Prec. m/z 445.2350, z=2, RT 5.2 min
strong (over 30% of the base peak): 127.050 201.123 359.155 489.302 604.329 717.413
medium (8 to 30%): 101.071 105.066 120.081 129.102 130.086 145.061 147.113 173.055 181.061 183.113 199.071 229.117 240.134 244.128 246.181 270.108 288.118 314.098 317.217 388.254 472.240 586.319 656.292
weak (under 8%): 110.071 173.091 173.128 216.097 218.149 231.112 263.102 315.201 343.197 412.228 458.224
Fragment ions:
- 147.113: y1 +K
- 246.181: y2 +V
- 317.217: y3 +A
- 388.254: y4 +A
- 489.302: y5 +T
- 604.329: y6 +D
- 717.413: y7 +L
- 173.055: b2 +GD
- 129.102: y1-H2O
- 130.086: y1-NH3
- 586.319: y6-H2O
- 145.061: a2
- 173.091: internal TA
- 201.123: internal DL-CO
- 229.117: internal DL
- 244.128: internal TAA
- 270.108: internal DTA-H2O
- 288.118: internal DTA
- 343.197: internal TAAV
- 359.155: internal DTAA
Peptide: GDLDTAAVK (99%)
Calculated monoisotopic mass: 888.4553 Da
Precursor mass error: +0.2 ppm
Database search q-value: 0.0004
Precursor neutral mass: 888.455 Da

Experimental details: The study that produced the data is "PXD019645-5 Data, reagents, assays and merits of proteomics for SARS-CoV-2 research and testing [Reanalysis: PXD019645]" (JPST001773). Proteins were proteolysed with trypsin. Measured on Orbitrap Fusion Lumos.